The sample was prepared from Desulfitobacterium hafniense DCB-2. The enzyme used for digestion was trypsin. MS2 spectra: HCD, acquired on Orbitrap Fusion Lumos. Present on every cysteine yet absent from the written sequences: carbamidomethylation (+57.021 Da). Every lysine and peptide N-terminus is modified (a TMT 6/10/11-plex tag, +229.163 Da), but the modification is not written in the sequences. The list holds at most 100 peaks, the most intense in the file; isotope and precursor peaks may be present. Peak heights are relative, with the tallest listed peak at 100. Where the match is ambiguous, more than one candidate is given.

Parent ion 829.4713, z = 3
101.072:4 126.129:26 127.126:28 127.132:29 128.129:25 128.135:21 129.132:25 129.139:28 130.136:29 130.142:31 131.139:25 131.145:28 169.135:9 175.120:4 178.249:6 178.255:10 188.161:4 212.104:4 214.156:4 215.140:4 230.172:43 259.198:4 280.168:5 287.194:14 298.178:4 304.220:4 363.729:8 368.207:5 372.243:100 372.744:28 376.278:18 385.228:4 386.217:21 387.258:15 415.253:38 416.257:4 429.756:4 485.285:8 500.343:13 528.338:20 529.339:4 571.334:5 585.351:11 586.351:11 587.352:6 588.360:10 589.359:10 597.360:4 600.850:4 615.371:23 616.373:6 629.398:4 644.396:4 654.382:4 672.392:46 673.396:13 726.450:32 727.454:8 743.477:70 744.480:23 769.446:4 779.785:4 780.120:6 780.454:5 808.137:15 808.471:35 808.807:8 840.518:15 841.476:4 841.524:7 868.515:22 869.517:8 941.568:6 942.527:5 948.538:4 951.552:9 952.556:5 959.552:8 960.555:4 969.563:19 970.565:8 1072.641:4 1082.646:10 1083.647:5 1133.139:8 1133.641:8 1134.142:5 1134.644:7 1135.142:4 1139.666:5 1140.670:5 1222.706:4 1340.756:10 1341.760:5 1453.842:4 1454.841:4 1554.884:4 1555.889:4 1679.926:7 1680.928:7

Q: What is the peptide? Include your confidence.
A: GQLSGPVTLGM(ox)QITDPNRK, probability 99%

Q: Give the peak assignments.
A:
372.243,y4^2+
743.477,y4
672.392,b5
230.172,tag ion
415.253,b2
808.471,precursor-CH4SO^3+ M+1
726.450,y4-NH3
130.142,tag reporter
127.132,tag reporter
130.136,tag reporter
372.744,y4^2+ M+1
127.126,tag reporter
129.139,tag reporter
131.145,tag reporter
126.129,tag reporter
129.132,tag reporter
128.129,tag reporter
131.139,tag reporter
615.371,b4
744.480,y4 M+1
868.515,b7
128.135,tag reporter
528.338,b3
969.563,b8
376.278,y1
387.258,a2
840.518,a7
808.137,precursor-CH4SO^3+
287.194,b1
500.343,a3
673.396,b5 M+1
1340.756,y10-CH4SO
1082.646,b9
951.552,b8-H2O
970.565,b8 M+1
959.552,y6
363.729,y4-NH3^2+
869.517,b7 M+1
808.807,precursor-CH4SO^3+ M+2
727.454,y4-NH3 M+1
1679.926,b15-CH4SO
841.524,a7 M+1
1680.928,b15-CH4SO M+1
616.373,b4 M+1
941.568,a8
1139.666,b10
942.527,y6-NH3
1140.670,b10 M+1
280.168,int. PVT-H2O
1341.760,y10-CH4SO M+1
952.556,b8-H2O M+1
1083.647,b9 M+1
368.207,int. PNR
1072.641,y7
1454.841,y11-CH4SO M+1
600.850,y8^2+
629.398,y3-NH3
416.257,b2 M+1
1453.842,y11-CH4SO
259.198,a1
1554.884,y12-CH4SO
101.072,Imm-Q
841.476,y5-NH3
212.104,int. PN
298.178,int. PVT
429.756,y5^2+
1222.706,b11-CH4SO
215.140,int. TL
654.382,b5-H2O
769.446,b6
960.555,y6 M+1
1555.889,y12-CH4SO M+1
529.339,b3 M+1
644.396,a5
597.360,b4-H2O

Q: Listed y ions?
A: y1, y4, y5, y6, y7 and y8.

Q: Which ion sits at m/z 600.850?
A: The ion at m/z 600.850 is y8^2+, corresponding to the last 8 residues (QITDPNRK), charge 2+.